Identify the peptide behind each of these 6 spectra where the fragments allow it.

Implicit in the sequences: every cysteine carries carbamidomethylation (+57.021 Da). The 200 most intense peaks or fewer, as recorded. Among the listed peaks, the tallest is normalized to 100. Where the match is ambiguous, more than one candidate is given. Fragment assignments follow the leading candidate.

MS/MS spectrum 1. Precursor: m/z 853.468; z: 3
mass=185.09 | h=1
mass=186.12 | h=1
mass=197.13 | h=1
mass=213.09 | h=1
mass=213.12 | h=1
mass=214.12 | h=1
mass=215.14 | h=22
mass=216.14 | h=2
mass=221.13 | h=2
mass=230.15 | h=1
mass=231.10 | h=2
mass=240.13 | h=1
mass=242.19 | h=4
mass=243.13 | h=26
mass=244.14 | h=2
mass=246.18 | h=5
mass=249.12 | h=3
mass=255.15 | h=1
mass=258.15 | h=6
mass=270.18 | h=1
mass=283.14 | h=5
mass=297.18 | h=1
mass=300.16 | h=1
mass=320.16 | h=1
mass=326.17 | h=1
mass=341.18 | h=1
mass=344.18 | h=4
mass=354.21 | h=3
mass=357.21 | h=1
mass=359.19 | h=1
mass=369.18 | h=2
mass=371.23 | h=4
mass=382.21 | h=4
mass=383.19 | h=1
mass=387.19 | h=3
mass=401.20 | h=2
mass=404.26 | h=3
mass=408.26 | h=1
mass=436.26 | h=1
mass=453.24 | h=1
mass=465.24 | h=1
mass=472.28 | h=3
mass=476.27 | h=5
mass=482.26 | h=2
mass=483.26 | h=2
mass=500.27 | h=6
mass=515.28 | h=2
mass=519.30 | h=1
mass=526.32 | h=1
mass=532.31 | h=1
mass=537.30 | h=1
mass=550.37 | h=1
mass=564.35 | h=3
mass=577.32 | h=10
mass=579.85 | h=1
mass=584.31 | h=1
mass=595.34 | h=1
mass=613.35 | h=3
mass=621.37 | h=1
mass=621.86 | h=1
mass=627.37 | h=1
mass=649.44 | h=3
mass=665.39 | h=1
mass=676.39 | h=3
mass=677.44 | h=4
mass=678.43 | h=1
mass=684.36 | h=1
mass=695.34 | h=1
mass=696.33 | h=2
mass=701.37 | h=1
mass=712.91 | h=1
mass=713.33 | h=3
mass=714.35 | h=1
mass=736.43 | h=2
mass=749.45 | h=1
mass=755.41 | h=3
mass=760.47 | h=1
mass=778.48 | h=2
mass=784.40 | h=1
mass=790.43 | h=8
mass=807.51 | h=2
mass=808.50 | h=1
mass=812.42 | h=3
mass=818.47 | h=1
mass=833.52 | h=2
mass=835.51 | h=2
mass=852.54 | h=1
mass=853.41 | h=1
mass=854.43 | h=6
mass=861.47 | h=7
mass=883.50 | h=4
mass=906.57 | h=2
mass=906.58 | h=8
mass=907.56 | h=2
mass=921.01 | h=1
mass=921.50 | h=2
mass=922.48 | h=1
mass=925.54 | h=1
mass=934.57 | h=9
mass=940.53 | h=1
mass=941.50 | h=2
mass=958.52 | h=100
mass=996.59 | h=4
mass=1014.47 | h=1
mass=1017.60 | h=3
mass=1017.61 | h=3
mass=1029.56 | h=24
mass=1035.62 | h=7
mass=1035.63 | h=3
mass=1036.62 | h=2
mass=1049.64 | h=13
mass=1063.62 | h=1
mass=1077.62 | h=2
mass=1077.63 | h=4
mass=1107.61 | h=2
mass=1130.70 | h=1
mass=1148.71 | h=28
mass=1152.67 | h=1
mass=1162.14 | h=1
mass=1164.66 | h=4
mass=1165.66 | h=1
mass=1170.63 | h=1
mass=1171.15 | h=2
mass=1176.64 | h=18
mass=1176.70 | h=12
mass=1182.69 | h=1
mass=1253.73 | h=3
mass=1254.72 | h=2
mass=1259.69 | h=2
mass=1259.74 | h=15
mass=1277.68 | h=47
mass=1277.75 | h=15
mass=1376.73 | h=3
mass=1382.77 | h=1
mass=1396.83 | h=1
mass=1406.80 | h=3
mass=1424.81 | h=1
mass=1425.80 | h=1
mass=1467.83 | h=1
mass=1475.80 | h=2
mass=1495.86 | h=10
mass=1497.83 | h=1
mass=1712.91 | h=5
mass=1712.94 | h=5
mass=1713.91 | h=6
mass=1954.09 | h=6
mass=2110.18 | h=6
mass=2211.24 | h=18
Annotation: no ion series assigned
Top candidate: unassigned

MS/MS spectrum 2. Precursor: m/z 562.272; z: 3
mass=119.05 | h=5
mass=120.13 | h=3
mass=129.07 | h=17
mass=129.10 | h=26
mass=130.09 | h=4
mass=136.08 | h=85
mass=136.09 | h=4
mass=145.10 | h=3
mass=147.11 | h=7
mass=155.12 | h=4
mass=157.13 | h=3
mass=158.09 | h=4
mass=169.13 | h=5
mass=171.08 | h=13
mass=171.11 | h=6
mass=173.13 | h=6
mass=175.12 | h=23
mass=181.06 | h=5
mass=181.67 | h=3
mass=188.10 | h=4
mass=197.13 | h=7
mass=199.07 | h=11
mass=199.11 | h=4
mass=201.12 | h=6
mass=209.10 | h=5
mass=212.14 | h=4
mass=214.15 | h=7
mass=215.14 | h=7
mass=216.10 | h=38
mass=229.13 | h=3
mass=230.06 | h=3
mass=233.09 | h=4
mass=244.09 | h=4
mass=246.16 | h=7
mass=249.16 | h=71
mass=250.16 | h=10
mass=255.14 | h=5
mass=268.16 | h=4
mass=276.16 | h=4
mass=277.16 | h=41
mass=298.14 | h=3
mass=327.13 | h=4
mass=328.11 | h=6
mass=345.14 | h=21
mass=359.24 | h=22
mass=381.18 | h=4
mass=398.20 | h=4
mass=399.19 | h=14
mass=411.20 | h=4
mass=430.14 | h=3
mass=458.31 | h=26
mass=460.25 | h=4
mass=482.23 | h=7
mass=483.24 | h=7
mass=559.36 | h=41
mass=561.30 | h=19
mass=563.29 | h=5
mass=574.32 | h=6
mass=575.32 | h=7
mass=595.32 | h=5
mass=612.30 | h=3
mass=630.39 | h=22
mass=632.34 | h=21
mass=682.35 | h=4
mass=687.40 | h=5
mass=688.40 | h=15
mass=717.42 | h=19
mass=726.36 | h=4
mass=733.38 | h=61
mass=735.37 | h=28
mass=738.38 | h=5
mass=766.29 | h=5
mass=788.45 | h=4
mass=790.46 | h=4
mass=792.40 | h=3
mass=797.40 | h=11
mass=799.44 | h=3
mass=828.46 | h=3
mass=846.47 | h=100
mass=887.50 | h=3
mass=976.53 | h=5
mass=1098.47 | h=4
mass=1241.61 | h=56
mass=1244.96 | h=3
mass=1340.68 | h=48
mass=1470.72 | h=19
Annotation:
y1+ 175.12
y2+ 246.16
y3+ 359.24
y4+ 458.31
y5+ 559.36
y6+ 630.39
y7+ 717.42
y10+ 976.53
y13+ 1241.61
y14+ 1340.68
y15++ 735.37
b2+ 216.10
b3+ 345.14
b8+ 766.29
y1-NH3+ 158.09
y2-NH3+ 229.13
y13-H2O++ 612.30
y15-H2O++ 726.36
b2-NH3+ 199.07
b3-H2O+ 327.13
b3-NH3+ 328.11
a2+ 188.10
Top candidate: TNEVAGDGTTSATVLAR with a sodium ion in place of a proton (+21.982 Da) (unlocalised)
Confidence: fairly confident

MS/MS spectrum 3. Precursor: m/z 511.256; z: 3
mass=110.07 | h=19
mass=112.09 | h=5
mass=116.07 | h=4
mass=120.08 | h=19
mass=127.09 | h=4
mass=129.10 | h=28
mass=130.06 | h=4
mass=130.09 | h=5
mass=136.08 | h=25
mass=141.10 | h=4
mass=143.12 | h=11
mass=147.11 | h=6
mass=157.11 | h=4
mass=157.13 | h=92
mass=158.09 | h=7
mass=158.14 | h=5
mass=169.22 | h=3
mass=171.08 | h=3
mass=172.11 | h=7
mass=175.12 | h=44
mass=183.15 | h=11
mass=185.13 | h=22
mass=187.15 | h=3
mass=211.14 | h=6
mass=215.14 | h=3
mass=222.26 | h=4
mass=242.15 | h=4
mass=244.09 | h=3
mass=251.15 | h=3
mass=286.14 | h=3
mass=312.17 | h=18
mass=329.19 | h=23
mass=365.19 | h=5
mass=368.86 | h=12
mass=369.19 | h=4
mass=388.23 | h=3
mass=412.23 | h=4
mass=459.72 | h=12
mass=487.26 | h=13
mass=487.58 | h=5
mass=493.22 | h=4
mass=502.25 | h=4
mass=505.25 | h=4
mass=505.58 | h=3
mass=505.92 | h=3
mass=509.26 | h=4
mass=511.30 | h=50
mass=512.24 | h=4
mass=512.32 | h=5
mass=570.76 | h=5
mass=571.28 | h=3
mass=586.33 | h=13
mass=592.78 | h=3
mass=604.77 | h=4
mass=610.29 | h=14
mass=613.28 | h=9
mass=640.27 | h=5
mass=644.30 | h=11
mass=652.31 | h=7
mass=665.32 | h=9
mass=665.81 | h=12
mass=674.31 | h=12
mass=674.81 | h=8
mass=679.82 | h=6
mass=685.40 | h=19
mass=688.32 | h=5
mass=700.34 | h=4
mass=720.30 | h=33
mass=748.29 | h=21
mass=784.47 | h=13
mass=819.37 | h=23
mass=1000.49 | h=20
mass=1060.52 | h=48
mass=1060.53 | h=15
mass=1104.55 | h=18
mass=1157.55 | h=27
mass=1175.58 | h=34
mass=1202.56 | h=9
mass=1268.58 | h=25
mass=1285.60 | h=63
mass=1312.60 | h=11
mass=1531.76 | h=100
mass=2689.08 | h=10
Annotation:
y1+ 175.12
y3+ 329.19
y5+ 487.26
y6+ 586.33
y7+ 685.40
y8+ 784.47
y12++ 610.29
y13++ 674.31
y14+++ 487.58
b2+ 185.13
b7+ 748.29
y1-NH3+ 158.09
y3-NH3+ 312.17
y4-H2O+ 412.23
y12-NH3+ 1202.56
y13-H2O++ 665.32
y13-NH3++ 665.81
a2+ 157.13
a7+ 720.30
parent-H2O+++ 505.25
parent-NH3+++ 505.58
parent+ 1531.76
immonium R-NH3 112.09
a2+ isotope 158.14
parent-NH3+++ isotope 505.92
y13++ isotope 674.81
Top candidate: ALQDGPQVVVGTPGR with a calcium ion in place of two protons (+37.947 Da) (unlocalised)
Confidence: fairly confident

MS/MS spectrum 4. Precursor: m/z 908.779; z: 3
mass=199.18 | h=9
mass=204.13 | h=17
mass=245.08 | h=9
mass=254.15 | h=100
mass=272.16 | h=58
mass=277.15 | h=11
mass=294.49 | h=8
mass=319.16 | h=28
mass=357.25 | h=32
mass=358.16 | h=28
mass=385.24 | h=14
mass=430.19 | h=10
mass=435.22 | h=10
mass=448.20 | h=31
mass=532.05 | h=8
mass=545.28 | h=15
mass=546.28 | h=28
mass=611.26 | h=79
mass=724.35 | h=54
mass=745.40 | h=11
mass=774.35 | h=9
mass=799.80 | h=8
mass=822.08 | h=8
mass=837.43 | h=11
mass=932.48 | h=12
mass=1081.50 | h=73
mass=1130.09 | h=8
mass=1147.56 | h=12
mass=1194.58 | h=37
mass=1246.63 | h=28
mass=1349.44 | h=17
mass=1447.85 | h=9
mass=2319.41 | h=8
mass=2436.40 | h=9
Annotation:
y2+ 204.13
y3+ 319.16
y4+ 448.20
y5+ 611.26
y6+ 724.35
y7+ 837.43
y9+ 1081.50
y10+ 1194.58
b3+ 272.16
b4+ 385.24
y4-H2O+ 430.19
b3-H2O+ 254.15
b8-H2O+ 745.40
a4+ 357.25
int DE 245.08
int IY 277.15
int IDE 358.16
int SAIY 435.22
Top candidate: LSAIYGGTYM[Oxidation]LNTQIDEILYEDGK isolated at M+1
Confidence: fairly confident

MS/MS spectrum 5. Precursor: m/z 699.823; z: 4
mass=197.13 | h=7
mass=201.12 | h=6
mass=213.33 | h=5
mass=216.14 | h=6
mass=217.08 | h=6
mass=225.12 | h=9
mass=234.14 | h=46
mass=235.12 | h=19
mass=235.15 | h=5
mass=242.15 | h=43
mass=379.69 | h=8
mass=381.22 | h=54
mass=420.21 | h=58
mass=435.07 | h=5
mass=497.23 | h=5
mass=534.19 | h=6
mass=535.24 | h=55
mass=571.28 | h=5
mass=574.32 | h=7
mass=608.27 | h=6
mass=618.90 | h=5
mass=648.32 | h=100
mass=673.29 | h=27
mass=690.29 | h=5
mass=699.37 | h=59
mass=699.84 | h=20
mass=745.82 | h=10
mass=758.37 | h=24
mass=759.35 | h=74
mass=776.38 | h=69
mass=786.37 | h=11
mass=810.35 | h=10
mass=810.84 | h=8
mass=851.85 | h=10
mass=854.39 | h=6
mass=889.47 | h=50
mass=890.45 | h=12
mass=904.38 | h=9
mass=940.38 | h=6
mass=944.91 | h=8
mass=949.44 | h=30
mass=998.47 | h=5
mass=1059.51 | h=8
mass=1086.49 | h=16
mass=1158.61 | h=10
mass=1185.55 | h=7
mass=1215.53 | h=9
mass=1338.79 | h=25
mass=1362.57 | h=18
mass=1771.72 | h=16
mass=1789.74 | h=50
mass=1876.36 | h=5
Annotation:
y2+ 234.14
y4+ 420.21
y5+ 535.24
y6+ 648.32
y7+ 776.38
y8+ 889.47
b6+ 673.29
b7+ 786.37
b8+ 949.44
b9+ 1086.49
b10+ 1215.53
b10++ 608.27
b11+ 1362.57
b12++ 745.82
b13++ 810.35
b15++ 904.38
y2-H2O+ 216.14
y7-H2O+ 758.37
y7-NH3+ 759.35
y7-H2O++ 379.69
y11-H2O+ 1158.61
b14-H2O++ 851.85
b15-H2O+ 1789.74
b16-H2O++ 944.91
int ES 217.08
int IQ 242.15
int EM[Oxidation]QE 534.19
y2+ isotope 235.15
Top candidate: TREGNDLYHEM[Oxidation]QETSVIQLDGESK isolated at M+1
Confidence: confident

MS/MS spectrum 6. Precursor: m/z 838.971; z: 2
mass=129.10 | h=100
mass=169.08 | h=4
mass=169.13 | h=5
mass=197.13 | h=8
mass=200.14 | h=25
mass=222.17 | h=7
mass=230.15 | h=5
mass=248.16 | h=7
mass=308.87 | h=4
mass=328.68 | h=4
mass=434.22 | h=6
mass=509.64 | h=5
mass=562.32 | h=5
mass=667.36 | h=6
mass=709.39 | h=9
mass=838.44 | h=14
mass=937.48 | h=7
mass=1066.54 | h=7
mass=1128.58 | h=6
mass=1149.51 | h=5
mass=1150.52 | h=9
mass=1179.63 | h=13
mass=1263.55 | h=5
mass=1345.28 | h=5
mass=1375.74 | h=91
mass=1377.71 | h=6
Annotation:
y2+ 248.16
y4+ 434.22
y5+ 562.32
y6+ 709.39
y9+ 1066.54
y10+ 1179.63
y12+ 1375.74
y1-H2O+ 129.10
y2-H2O+ 230.15
int PV-CO 169.13
int PV 197.13
int PVIEVE 667.36
Top candidate: ATKPVIEVEFKGETK isolated at M+1
Confidence: confident

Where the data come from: Taxonomy: Verticillium dahliae JR2. Enzyme used for proteolysis: trypsin. Instrument for these spectra: Q Exactive HF. Multiply charged fragments may be listed at their singly charged m/z, since the data were charge-deconvoluted.